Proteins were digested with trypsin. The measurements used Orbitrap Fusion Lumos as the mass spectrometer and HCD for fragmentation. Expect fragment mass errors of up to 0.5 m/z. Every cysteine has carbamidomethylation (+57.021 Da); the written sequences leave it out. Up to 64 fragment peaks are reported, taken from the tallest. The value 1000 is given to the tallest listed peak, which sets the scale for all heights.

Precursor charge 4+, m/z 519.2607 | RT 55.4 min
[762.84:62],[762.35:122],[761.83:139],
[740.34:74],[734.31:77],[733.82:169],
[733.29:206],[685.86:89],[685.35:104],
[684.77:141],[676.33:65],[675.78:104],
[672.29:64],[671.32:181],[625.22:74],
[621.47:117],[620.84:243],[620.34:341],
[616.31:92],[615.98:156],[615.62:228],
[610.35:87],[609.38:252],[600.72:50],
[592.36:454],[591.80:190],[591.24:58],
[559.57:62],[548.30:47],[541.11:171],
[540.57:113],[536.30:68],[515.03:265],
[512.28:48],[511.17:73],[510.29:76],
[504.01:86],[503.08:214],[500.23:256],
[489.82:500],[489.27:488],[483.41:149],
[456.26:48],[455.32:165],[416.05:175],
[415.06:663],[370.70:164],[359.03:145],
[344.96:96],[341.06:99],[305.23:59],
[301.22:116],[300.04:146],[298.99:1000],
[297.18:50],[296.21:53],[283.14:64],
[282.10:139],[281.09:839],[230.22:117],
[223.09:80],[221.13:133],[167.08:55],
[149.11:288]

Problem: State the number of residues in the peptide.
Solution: Residue count: 21.

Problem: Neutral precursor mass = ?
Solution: 2073.014 Da, calculated as (m/z − 1.00728) × 4.

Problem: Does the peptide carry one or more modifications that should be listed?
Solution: Nope.

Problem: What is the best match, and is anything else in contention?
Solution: TKAPGPGPEGSSSLHPNPTDK [99%]

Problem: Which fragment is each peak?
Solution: {"b2+": 230.22, "b7++": 305.23, "b5+": 455.32, "b5+ isotope": 456.26, "y14+++": 489.27, "precursor-H2O++++": 515.03, "y10++": 548.30, "y11++": 591.80, "b7+": 609.38, "b7+ isotope": 610.35, "y12++": 620.34, "y6+": 671.32, "y6+ isotope": 672.29, "y13++": 684.77, "y14++": 733.29, "y15++": 761.83}

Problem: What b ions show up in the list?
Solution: b2, b5 and b7.

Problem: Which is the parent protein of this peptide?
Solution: Breast cancer anti-estrogen resistance protein 1 (Bcar1, Q61140), residues 612 to 632.

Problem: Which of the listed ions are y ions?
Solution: y6, y10, y11, y12, y13, y14 and y15.